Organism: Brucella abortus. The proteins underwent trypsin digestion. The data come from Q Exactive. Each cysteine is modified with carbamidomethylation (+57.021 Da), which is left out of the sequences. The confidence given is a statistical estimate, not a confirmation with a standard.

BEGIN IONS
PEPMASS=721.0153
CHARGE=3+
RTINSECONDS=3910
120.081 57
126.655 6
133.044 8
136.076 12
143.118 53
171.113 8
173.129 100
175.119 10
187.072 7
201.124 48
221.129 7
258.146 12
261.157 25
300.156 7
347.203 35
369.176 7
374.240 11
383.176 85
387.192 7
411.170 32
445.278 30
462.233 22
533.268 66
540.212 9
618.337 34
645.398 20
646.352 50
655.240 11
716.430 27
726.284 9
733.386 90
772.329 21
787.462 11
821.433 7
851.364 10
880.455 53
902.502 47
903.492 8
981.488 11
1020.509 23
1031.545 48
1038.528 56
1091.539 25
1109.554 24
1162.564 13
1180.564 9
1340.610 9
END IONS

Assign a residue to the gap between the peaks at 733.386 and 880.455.
The gap comes to 147.069. The residue that fits is phenylalanine (F), residue mass 147.068.

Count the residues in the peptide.
21 amino acid residues.

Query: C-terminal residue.
That is arginine (R).

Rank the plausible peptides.
SLGEYSALCAAGTFSLADTAR, almost certain

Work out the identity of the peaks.
175.119 (y1), 347.203 (y3), 462.233 (y4), 533.268 (y5), 646.352 (y6), 733.386 (y7), 880.455 (y8), 981.488 (y9), 1038.528 (y10), 1109.554 (y11), 1340.610 (y13), 201.124 (b2), 258.146 (b3), 387.192 (b4), 1020.509 (y10-H2O), 1091.539 (y11-H2O), 369.176 (b4-H2O), 173.129 (a2), 143.118 (internal LG-CO), 171.113 (internal LG), 187.072 (internal GE), 300.156 (internal LGE), 120.081 (Imm-F), 133.044 (Imm-C(cam)), 136.076 (Imm-Y)